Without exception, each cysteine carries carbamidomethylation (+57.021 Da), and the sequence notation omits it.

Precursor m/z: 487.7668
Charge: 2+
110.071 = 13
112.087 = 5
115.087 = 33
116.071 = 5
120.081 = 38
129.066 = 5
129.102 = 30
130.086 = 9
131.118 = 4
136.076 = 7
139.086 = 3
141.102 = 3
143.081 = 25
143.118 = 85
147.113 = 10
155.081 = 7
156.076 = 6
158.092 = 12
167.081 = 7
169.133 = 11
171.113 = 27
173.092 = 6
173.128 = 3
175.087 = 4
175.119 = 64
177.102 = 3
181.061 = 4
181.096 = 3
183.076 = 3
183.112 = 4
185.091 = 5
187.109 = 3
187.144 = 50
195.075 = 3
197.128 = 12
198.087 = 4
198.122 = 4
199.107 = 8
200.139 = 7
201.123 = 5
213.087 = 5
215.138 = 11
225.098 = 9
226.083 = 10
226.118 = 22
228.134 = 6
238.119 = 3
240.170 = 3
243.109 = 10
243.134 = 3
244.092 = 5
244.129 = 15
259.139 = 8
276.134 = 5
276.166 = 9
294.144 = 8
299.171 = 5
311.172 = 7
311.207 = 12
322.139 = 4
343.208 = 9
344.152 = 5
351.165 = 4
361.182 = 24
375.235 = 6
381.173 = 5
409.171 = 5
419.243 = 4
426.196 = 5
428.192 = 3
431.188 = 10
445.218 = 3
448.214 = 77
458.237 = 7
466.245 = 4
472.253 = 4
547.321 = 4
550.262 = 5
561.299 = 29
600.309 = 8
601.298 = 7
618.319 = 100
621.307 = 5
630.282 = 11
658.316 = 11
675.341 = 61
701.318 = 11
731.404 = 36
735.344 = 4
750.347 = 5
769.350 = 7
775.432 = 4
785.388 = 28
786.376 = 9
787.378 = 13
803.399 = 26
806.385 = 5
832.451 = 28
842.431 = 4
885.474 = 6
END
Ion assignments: 112.087: immonium R-NH3, 115.087: a2+, 143.081: b2+, 158.092: y1-NH3+, 175.119: y1+, 226.118: b3-H2O+, 244.129: b3+, 259.139: y2-NH3+, 276.166: y2+, 375.235: y3+, 472.253: y4-NH3+, 601.298: y5-NH3+, 618.319: y5+, 731.404: y6+, 832.451: y7+, 885.474: y8-H2O+
Top candidate: AATIENVTR - 99%
Mods: none
Monoisotopic mass: 973.5193 Da
Error: -0.2 ppm
Share of listed intensity explained: 29%
Backbone bonds with an ion: 6 of 8
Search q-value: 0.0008
Protein match: SFRICE_005170 (LOC118272931, A0A2H1VSL0)
Species: Spodoptera frugiperda
Observed mass: 973.519 Da

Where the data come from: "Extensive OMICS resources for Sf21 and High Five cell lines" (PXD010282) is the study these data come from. Species in the dataset: Spodoptera frugiperda and Trichoplusia ni. Sample details: strain: Sf21; material: cells; extract: tryptic peptides, high pH reversed-phase prefractionated; method: MaxQuant Andromeda peak list, HCD FTMS. The proteins had been digested by trypsin. The software merged each recognised isotope cluster into one peak at charge 1.